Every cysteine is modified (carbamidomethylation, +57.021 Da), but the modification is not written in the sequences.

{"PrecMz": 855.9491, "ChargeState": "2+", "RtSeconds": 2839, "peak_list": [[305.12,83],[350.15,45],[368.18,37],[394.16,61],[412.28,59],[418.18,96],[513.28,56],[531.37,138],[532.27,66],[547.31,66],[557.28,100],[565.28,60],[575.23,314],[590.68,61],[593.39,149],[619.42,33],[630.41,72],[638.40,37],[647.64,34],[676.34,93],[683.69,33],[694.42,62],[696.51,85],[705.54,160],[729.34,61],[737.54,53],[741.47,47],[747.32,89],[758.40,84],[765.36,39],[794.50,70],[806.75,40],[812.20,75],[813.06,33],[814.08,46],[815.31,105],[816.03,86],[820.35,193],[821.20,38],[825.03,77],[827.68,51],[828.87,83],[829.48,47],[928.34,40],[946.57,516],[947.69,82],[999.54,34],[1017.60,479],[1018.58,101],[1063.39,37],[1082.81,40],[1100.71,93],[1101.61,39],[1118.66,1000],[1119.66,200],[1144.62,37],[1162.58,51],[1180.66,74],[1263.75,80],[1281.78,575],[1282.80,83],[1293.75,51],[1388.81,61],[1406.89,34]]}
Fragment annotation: {"305.12": "y3 +SAK", "418.18": "y4 +L", "531.37": "y5 +L", "630.41": "y6 +V", "758.40": "y7 +Q", "946.57": "y9 +TS", "1017.60": "y10 +A", "1118.66": "y11 +T", "1281.78": "y12 +Y", "705.54": "y13²⁺ +K", "593.39": "b5", "694.42": "b6 +T", "765.36": "b7 +A", "1180.66": "b11", "1293.75": "b12 +L", "1406.89": "b13 +L", "513.28": "y5-H2O", "741.47": "y7-NH3", "999.54": "y10-H2O", "1100.71": "y11-H2O", "1263.75": "y12-H2O", "696.51": "y13-H2O²⁺", "412.28": "b4-H2O", "575.23": "b5-H2O", "676.34": "b6-H2O", "747.32": "b7-H2O", "1063.39": "b10-H2O", "1162.58": "b11-H2O", "1388.81": "b13-H2O", "565.28": "a5", "532.27": "y5 13C", "947.69": "y9 13C", "1018.58": "y10 13C", "1119.66": "y11 13C", "1282.80": "y12 13C"}
Interpretation: [Formyl]-TGDKYTATSQVLLSAK 0.70 or T[Formyl]GDKYTATSQVLLSAK 0.10 or TGDK[Formyl]YTATSQVLLSAK 0.05 or anything else 0.15
The site of the modification is ambiguous.

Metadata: Sample organism: Rattus norvegicus. Sample conditions: material: brain membranes; extract: affinity purified protein complexes, in-gel tryptic digest. Enzyme used for proteolysis: trypsin. Instrument of acquisition: LTQ Orbitrap Elite. Fragment m/z values are accurate only to about 0.5.